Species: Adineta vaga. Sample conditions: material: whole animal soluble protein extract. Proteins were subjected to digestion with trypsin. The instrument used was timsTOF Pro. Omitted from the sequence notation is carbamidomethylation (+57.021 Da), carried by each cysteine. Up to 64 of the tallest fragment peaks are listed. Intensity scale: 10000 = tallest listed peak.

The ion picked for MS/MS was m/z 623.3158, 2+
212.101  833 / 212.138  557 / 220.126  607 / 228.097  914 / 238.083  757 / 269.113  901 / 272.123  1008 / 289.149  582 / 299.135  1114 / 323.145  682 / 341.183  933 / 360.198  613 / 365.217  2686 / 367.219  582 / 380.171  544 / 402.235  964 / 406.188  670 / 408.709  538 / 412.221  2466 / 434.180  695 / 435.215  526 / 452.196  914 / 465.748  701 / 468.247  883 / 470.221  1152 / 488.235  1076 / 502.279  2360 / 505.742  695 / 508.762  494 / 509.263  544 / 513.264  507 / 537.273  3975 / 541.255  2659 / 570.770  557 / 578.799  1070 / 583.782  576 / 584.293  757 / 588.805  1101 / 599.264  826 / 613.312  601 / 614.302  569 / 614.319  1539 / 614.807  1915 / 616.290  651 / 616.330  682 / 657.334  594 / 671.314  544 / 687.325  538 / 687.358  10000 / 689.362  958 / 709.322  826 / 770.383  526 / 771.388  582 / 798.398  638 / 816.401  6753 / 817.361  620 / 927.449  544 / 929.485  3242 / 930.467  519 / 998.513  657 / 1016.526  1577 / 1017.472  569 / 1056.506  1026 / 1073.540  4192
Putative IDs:
  ATGSLEGQHFAK | near certain
Modified residues: none
Molecular formula: C54H84N16O18
Calculated mass: 1244.6149 Da
Precursor error: +1.7 ppm
Share of listed intensity explained: 57%
Backbone bonds with an ion: 8 of 11
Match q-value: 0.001
Peak labels: 687.358 = y6, 816.401 = y7, 1073.540 = y10, 537.273 = y10^2, 929.485 = y8, 365.217 = y3, 412.221 = b5-H2O, 502.279 = y4, 614.807 = precursor-NH3^2, 1016.526 = y9, 299.135 = b4-H2O, 1056.506 = y10-NH3, 212.101 = b3-H2O, 505.742 = b10-H2O^2, 323.145 = internal-GQH, 998.513 = y9-H2O, 616.290 = b7, 613.312 = y5-NH3, 509.263 = y9^2 iso1, 508.762 = y9^2